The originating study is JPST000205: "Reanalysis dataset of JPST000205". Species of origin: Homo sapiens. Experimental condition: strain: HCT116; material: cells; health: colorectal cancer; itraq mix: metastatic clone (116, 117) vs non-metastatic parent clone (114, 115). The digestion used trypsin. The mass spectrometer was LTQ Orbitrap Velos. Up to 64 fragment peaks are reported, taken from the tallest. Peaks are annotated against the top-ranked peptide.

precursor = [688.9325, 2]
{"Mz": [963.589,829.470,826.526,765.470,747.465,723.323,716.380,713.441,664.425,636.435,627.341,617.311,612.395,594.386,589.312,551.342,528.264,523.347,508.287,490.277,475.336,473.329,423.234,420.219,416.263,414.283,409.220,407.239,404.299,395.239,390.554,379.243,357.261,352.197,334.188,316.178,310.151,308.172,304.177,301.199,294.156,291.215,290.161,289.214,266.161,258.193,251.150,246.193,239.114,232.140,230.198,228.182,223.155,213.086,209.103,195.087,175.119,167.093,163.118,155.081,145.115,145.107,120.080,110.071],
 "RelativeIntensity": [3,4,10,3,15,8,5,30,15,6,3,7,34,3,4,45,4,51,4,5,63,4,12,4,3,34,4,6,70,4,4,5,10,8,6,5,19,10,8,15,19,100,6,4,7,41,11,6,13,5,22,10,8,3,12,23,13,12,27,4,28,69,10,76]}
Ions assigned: 291.215 y1 +K[iTRAQ4plex]; 404.299 y2 +L; 475.336 y3 +A; 612.395 y4 +H; 713.441 y5 +T; 826.526 y6 +L; 963.589 y7 +H; 258.193 b1 +[iTRAQ4plex]-I; 357.261 b2 +V; 414.283 b3 +G; 551.342 b4 +H; 664.425 b5 +L; 765.470 b6 +T; 594.386 y4-H2O; 747.465 b6-H2O; 230.198 a1; 523.347 a4; 636.435 a5; 167.093 internal GH-CO; 195.087 internal GH; 209.103 internal HA; 223.155 internal HL-CO; 239.114 internal TH; 251.150 internal HL; 294.156 internal VGH; 308.172 internal GHL; 310.151 internal THA; 334.188 internal HLT-H2O; 352.197 internal HLT; 407.239 internal VGHL; 409.220 internal GHLT; 423.234 internal LTHA; 110.071 Imm-H; 145.107 tag ion
Candidate: [iTRAQ4plex]-IVGHLTHALK[iTRAQ4plex]
Reliability: very high
Modifications: an iTRAQ 4-plex tag on the N-terminus and an iTRAQ 4-plex tag on K10; Chemical formula: C58[13C]6H109N17[15N]2O14; Calculated monoisotopic mass: 1375.8543 Da; Precursor error: -2.8 ppm; Backbone bonds with an ion: 9 of 9; Source protein: Acetyl-CoA acetyltransferase, mitochondrial (ACAT1, P24752); Location: 394-403; Organism: Homo sapiens; Residues the ladder does not order: none